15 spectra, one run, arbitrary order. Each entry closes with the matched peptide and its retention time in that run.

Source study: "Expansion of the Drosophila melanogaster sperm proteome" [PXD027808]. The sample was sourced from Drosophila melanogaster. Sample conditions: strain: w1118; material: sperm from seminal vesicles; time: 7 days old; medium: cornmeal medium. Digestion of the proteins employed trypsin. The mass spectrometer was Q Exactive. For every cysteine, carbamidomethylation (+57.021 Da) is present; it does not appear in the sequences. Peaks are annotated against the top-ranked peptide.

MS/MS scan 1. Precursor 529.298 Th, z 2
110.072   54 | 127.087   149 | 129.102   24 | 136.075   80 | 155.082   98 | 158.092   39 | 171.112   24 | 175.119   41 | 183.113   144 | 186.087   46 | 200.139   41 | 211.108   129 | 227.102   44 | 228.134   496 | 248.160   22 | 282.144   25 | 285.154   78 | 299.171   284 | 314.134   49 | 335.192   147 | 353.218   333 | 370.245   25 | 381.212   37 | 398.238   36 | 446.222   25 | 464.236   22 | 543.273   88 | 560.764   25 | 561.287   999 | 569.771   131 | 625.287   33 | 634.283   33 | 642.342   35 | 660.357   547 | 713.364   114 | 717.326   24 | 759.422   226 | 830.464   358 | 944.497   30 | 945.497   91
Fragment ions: y2 +TK at 248.160 | y3 +S at 335.192 | y4 +E at 464.236 | y5 +P at 561.287 | y6 +V at 660.357 | y7 +V at 759.422 | y8 +A at 830.464 | y9 +N at 944.497 | b2 +LN at 228.134 | b3 +A at 299.171 | b4 +V at 398.238 | y1-H2O at 129.102 | y4-H2O at 446.222 | y5-H2O at 543.273 | y6-H2O at 642.342 | b2-NH3 at 211.108 | b3-NH3 at 282.144 | b4-NH3 at 381.212 | a2 at 200.139 | a4 at 370.245 | internal NA-CO at 158.092 | internal AV at 171.112 | internal NA at 186.087 | internal PE at 227.102 | internal NAV at 285.154 | internal PES at 314.134
Proposed peptides: {"LNAVVPESTK": "very strong, 99%"}
Eluted at 39.5 min

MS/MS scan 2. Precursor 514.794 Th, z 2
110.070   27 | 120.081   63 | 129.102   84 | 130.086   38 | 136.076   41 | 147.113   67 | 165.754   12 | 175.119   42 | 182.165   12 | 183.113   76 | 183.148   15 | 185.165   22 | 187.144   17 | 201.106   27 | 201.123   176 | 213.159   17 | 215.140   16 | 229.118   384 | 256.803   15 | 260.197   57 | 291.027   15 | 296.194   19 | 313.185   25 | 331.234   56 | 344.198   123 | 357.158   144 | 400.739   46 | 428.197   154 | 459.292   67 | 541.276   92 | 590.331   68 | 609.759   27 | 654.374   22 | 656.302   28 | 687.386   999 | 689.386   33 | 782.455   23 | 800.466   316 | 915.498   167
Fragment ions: y1 +K at 147.113 | y2 +L at 260.197 | y3 +A at 331.234 | y4 +Q at 459.292 | y5 +M at 590.331 | y6 +P at 687.386 | y6²⁺ at 344.198 | y7 +L at 800.466 | y7²⁺ at 400.739 | y8 +D at 915.498 | b2 +ID at 229.118 | y1-H2O at 129.102 | y1-NH3 at 130.086 | a2 at 201.123 | internal QAL at 313.185 | internal PMQ at 357.158 | internal PMQA at 428.197 | internal PMQAL at 541.276
Proposed peptides: {"IDLPMQALK": "very strong, 99%"}
Eluted at 65.8 min

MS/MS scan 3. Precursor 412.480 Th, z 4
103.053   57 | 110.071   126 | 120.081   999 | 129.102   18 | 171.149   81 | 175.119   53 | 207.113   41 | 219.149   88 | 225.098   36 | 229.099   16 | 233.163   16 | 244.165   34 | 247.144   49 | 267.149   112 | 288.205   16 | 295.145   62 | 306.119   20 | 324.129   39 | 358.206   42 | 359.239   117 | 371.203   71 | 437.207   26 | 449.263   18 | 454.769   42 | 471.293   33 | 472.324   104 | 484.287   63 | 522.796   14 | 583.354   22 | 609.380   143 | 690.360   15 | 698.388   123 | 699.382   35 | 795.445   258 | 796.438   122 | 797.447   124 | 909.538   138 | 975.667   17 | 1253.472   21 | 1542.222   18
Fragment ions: y1 +R at 175.119 | y2 +L at 288.205 | y3 +A at 359.239 | y4 +I at 472.324 | y5 +H at 609.380 | y7 +GE at 795.445 | y8²⁺ +L at 454.769 | b3 +KQT at 358.206 | b2-H2O²⁺ at 120.081 | internal GEH-H2O at 306.119 | internal GEH at 324.129 | H immonium at 110.071
Proposed peptides: {"KQTFSFLGEHIALR": "very strong, 99%"}
Eluted at 72.1 min

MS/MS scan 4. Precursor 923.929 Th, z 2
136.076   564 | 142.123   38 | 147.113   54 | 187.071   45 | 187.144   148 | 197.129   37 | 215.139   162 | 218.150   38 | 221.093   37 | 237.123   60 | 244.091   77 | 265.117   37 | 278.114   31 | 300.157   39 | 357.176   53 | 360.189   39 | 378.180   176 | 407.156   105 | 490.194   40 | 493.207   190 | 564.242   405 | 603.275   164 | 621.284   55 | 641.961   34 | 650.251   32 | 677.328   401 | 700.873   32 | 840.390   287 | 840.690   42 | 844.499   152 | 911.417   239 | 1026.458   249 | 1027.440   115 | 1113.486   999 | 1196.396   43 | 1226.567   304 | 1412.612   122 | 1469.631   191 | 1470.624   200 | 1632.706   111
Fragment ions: y1 +K at 147.113 | y2 +A at 218.150 | y3 +C at 378.180 | y4 +D at 493.207 | y5 +A at 564.242 | y6 +I at 677.328 | y7 +Y at 840.390 | y8 +A at 911.417 | y9 +D at 1026.458 | y10 +S at 1113.486 | y11 +L at 1226.567 | y15 at 1632.706 | b2 +LT at 215.139 | b6 at 621.284 | b2-H2O at 197.129 | b3-H2O at 360.189 | b6-H2O at 603.275 | a2 at 187.144 | internal GE at 187.071 | internal YG at 221.093 | internal TY-CO at 237.123 | internal GGE at 244.091 | internal TY at 265.117 | internal YGG at 278.114 | internal GEL at 300.157 | internal GGEL at 357.176 | internal YGGE at 407.156 | Y immonium at 136.076
Proposed peptides: {"LTYGGELSDAYIADCAK": "very strong, 99%"}
Eluted at 65.9 min

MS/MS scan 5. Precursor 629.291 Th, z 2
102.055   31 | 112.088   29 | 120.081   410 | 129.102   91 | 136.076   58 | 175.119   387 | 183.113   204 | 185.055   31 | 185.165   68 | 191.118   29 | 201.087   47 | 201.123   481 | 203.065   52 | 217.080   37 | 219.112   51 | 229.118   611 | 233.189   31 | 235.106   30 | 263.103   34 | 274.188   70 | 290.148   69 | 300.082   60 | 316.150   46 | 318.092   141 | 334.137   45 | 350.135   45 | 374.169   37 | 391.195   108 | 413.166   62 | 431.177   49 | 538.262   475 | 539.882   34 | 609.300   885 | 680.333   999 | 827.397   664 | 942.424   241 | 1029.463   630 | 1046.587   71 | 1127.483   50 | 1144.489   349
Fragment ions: y1 +R at 175.119 | y2 +D at 290.148 | y3 +T at 391.195 | y4 +F at 538.262 | y5 +A at 609.300 | y6 +A at 680.333 | y7 +F at 827.397 | y8 +D at 942.424 | y9 +S at 1029.463 | y10 +D at 1144.489 | b2 +LD at 229.118 | b3 +S at 316.150 | b4 +D at 431.177 | y3-NH3 at 374.169 | b4-H2O at 413.166 | a2 at 201.123 | internal DS-H2O at 185.055 | internal FA-CO at 191.118 | internal DS at 203.065 | internal TD at 217.080 | internal FA at 219.112 | internal DF-CO at 235.106 | internal DF at 263.103 | internal DSD-H2O at 300.082 | internal DSD at 318.092 | internal DFA at 334.137 | internal SDF at 350.135 | R-NH3 immonium at 112.088 | F immonium at 120.081
Proposed peptides: {"LDSDFAAFTDR": "very strong, 99%"}
Eluted at 65.9 min

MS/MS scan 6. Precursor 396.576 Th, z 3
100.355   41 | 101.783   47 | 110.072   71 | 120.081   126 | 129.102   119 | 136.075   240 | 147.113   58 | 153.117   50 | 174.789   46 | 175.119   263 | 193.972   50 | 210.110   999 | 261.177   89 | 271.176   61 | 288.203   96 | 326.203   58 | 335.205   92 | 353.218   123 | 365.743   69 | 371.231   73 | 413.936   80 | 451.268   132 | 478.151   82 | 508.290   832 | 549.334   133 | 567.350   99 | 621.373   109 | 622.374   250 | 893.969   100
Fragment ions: y1 +R at 175.119 | y2 +L at 288.203 | y3 +Y at 451.268 | y4 +G at 508.290 | y5 +I at 621.373 | b3 +EKL at 371.231 | b5 +PV at 567.350 | y2-NH3 at 271.176 | b3-H2O at 353.218 | b5-H2O at 549.334 | Y immonium at 136.075
Proposed peptides: {"EKLPVIGYLR": "very strong, 99%"}
Eluted at 67.4 min

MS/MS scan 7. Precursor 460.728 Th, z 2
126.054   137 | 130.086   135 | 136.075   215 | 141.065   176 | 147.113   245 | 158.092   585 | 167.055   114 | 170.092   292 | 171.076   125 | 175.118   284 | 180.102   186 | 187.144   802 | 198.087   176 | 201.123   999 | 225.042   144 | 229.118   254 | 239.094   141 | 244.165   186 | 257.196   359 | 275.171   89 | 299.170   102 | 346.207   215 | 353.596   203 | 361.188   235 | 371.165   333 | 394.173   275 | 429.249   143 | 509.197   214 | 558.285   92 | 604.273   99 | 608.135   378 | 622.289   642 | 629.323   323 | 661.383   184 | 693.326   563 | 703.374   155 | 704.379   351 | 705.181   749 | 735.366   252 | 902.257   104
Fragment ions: y1 +K at 147.113 | y3 +SC at 394.173 | y4 +D at 509.197 | y5 +I at 622.289 | y6 +I at 735.366 | b3 +NAI at 299.170 | y1-NH3 at 130.086 | y5-H2O at 604.273 | a2 at 158.092
Proposed peptides: {"NAIIDSCK": "very strong, 99%"}
Eluted at 34.8 min

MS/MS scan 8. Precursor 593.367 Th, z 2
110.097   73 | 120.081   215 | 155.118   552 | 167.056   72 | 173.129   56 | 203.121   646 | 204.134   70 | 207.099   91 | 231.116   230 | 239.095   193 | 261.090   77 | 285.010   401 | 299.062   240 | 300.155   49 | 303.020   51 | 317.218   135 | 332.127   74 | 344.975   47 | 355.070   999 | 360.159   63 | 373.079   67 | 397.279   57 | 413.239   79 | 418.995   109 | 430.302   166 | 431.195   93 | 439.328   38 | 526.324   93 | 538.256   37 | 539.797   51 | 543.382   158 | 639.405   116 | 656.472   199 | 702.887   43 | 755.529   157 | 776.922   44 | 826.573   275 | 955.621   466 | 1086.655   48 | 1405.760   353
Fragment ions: y2 +GK at 204.134 | y3 +L at 317.218 | y4 +L at 430.302 | y5 +I at 543.382 | y6 +L at 656.472 | y7 +V at 755.529 | y8 +A at 826.573 | y9 +E at 955.621 | y10 +M at 1086.655 | b2 +VM at 231.116 | b3 +E at 360.159 | b4 +A at 431.195 | a2 at 203.121 | internal EAV at 300.155 | internal MEA at 332.127 | internal AVLI at 397.279 | internal EAVL at 413.239 | internal VLIL at 439.328
Proposed peptides: {"VMEAVLILLGK": "very strong, 99%"}
Eluted at 92.1 min

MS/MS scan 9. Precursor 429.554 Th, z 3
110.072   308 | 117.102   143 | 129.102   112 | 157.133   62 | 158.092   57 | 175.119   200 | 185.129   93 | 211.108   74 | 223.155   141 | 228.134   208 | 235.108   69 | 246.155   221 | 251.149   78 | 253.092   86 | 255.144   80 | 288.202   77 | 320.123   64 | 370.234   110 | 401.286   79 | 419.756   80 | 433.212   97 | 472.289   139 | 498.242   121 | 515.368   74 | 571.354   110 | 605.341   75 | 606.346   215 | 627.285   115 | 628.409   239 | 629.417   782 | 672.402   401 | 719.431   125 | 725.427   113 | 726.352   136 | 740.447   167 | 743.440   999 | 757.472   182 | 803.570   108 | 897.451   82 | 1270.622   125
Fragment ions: y1 +R at 175.119 | y2 +A at 246.155 | y4 +HD at 498.242 | y5 +E at 627.285 | y6 +V at 726.352 | y1-NH3 at 158.092 | H immonium at 110.072
Proposed peptides: {"KDFGLVEHDAR": "very strong, 99%"}
Eluted at 48.5 min

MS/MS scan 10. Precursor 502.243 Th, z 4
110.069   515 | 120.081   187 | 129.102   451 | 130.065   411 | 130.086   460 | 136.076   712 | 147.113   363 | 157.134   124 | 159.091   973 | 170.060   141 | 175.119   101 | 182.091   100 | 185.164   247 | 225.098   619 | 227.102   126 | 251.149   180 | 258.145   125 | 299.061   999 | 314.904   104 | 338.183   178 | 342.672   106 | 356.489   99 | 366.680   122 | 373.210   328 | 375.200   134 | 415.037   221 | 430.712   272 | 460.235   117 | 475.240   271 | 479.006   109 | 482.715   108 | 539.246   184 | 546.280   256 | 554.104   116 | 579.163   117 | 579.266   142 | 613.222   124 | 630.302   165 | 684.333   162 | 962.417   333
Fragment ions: y1 +K at 147.113 | y3 +PE at 373.210 | y4 +S at 460.235 | y6 +HS at 684.333 | y6²⁺ at 342.672 | y8 +YD at 962.417 | b2 +SH at 225.098 | b3 +L at 338.183 | b4 +H at 475.240 | b5 +A at 546.280 | b6²⁺ +W at 366.680 | b7²⁺ +Q at 430.712 | y1-H2O at 129.102 | y1-NH3 at 130.086 | y2-H2O at 258.145 | internal PE at 227.102 | internal HL at 251.149 | H immonium at 110.069 | Y immonium at 136.076 | W immonium at 159.091
Proposed peptides: {"SHLHAWQAIYDHSSPEK": "very strong, 99%"}
Eluted at 66.6 min

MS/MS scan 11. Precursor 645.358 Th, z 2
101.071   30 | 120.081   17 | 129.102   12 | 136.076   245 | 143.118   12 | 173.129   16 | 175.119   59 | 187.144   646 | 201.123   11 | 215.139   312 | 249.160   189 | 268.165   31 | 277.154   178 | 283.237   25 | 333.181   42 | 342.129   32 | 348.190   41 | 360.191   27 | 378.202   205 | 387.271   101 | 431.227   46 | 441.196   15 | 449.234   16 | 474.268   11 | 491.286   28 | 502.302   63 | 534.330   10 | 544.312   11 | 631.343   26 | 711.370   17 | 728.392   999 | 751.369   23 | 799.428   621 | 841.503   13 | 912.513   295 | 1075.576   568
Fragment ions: y1 +R at 175.119 | y3 +VL at 387.271 | y4 +D at 502.302 | y5 +E at 631.343 | y6 +P at 728.392 | y7 +A at 799.428 | y8 +L at 912.513 | y9 +Y at 1075.576 | b2 +TI at 215.139 | b3 +Y at 378.202 | b4 +L at 491.286 | y6-NH3 at 711.370 | b3-H2O at 360.191 | b5-H2O at 544.312 | a2 at 187.144 | internal IY-CO at 249.160 | internal IY at 277.154 | internal PED at 342.129 | internal YLA at 348.190 | internal PEDV at 441.196 | Y immonium at 136.076
Proposed peptides: {"TIYLAPEDVLR": "very strong, 99%"}
Eluted at 71.4 min

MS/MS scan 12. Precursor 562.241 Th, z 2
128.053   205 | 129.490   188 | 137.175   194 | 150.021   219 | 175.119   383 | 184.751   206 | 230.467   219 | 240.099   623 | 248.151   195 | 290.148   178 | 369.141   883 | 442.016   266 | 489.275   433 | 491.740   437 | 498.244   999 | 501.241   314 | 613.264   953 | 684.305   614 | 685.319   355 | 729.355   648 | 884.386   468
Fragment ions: y1 +R at 175.119 | y2 +D at 290.148 | y4 +AH at 498.244 | y5 +D at 613.264 | y6 +A at 684.305 | y8 +EA at 884.386 | b2 +[-17.0265]-QQ at 240.099 | b3 +E at 369.141
Proposed peptides: {"[-17.0265]-QQEAADAHDR": "very strong, 99%"}
Eluted at 24.9 min

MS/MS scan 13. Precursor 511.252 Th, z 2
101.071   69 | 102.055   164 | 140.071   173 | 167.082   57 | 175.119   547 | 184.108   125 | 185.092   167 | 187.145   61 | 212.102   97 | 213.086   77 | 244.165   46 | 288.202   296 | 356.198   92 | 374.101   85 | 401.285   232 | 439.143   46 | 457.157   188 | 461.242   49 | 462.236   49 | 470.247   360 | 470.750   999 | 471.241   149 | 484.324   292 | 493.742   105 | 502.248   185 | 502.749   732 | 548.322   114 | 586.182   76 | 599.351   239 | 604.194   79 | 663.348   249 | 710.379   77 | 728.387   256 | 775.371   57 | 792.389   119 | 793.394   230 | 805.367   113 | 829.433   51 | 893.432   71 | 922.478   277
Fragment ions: y1 +R at 175.119 | y2 +I at 288.202 | y3 +L at 401.285 | y4 +M[+15.9949] at 548.322 | y5 +D at 663.348 | y6 +E at 792.389 | y7 +T at 893.432 | y4-CH4SO at 484.324 | y5-CH4SO at 599.351 | y6-CH4SO at 728.387 | y6-NH3 at 775.371 | b2-H2O at 212.102 | b2-NH3 at 213.086 | b4-NH3 at 457.157 | b5-NH3 at 604.194 | a1 at 101.071 | prec-H2O²⁺ at 502.248 | E immonium at 102.055
Proposed peptides: {"QTEDM[+15.9949]LIR": "very strong, 99%"}
Eluted at 39.7 min

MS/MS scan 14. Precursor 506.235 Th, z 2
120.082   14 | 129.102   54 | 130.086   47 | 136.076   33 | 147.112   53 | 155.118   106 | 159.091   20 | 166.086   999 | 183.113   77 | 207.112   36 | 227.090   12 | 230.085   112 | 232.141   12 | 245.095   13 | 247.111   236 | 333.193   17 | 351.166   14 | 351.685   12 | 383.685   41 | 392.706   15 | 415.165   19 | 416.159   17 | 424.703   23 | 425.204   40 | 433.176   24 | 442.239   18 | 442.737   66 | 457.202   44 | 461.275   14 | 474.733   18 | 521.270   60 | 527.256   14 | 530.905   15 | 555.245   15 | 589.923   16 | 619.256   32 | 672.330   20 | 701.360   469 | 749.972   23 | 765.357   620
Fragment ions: y1 +K at 147.112 | y2 +W at 333.193 | y4 +ST at 521.270 | y6 +PM[+15.9949] at 765.357 | b2 +VM[+15.9949] at 247.111 | y1-H2O at 129.102 | y1-NH3 at 130.086 | y6-CH4SO at 701.360 | b2-CH4SO at 183.113 | internal PM[+15.9949]ST at 433.176 | internal PM[+15.9949]STW at 619.256 | W immonium at 159.091
Proposed peptides: {"VM[+15.9949]PM[+15.9949]STWK": "very strong, 98%"}
Eluted at 39.2 min

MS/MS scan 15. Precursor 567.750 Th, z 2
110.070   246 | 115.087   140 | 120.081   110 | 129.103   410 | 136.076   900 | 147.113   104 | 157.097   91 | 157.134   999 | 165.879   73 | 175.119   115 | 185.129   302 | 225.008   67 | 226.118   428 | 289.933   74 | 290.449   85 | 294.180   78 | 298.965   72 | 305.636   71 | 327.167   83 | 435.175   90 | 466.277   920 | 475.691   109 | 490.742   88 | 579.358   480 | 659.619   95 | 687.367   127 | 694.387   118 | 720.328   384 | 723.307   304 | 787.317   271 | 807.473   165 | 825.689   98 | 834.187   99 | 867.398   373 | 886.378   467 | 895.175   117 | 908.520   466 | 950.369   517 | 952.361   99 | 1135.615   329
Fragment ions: y1 +K at 147.113 | y2 +F at 294.180 | y6 at 787.317 | y7 +Y at 950.369 | y7²⁺ at 475.691 | b2 +AI at 185.129 | y1-H2O at 129.103 | y7-CH4SO at 886.378 | a2 at 157.134 | F immonium at 120.081 | Y immonium at 136.076
Proposed peptides: {"AIYGM[+15.9949]CEFK": "strong, 95%"}
Eluted at 50.0 min